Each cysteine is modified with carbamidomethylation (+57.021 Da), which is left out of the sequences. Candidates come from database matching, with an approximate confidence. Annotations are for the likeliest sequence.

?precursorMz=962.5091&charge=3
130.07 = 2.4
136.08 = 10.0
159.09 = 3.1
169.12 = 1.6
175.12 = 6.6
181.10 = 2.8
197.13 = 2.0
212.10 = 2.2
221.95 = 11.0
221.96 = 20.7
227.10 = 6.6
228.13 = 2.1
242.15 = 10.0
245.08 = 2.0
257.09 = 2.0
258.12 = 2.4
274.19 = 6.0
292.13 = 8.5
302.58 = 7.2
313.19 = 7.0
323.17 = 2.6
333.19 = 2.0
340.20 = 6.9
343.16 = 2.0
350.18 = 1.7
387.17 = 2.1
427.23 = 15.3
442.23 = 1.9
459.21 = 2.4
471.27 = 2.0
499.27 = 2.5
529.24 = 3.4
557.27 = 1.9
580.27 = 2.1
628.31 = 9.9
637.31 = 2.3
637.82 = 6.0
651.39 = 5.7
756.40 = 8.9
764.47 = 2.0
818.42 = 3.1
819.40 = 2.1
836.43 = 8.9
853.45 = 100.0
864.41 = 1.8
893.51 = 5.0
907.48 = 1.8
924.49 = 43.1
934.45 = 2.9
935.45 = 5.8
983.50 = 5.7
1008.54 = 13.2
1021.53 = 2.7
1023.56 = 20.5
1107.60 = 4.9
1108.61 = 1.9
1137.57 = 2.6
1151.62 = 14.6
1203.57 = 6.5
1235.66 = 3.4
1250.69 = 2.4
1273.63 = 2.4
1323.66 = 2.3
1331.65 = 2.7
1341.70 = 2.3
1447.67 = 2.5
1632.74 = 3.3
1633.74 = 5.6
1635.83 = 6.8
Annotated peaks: 159.09 -> immonium W, 175.12 -> y1, 212.10 -> int. PN, 227.10 -> int. EP, 228.13 -> int. VQ, 242.15 -> b3, 245.08 -> int. ED, 258.12 -> int. AW, 274.19 -> y2, 313.19 -> b4, 323.17 -> int. PPQ, 340.20 -> int. PNK, 343.16 -> int. DVQ, 387.17 -> int. AWE, 427.23 -> y8^2+, 442.23 -> int. DVQV, 459.21 -> int. TIED, 471.27 -> a5, 499.27 -> b5, 580.27 -> int. PPQAGE, 628.31 -> b6, 651.39 -> int. PNKPLT, 756.40 -> y7, 818.42 -> b15^2+, 836.43 -> y8-NH3, 853.45 -> y8, 924.49 -> y9, 1023.56 -> y10, 1151.62 -> y11, 1250.69 -> y12, 1635.83 -> b15
ID: AAVAWEPNKPLTIEDVQVAPPQAGEVR [0.90]
Elemental formula: C129H205N35O40; Intensity explained: 65%; Bond coverage: 12 of 26; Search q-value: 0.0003; Protein match: S-(hydroxymethyl)glutathione dehydrogenase (KK1_009988, A0A151TUM6); Protein's organism: Cajanus cajan; Measured neutral mass: 2884.505 Da

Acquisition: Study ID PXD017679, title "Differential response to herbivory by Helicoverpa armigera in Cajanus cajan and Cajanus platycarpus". Sample organism: Cajanus cajan. The peptides come from proteins digested with trypsin. The measurements were made on Q Exactive HF.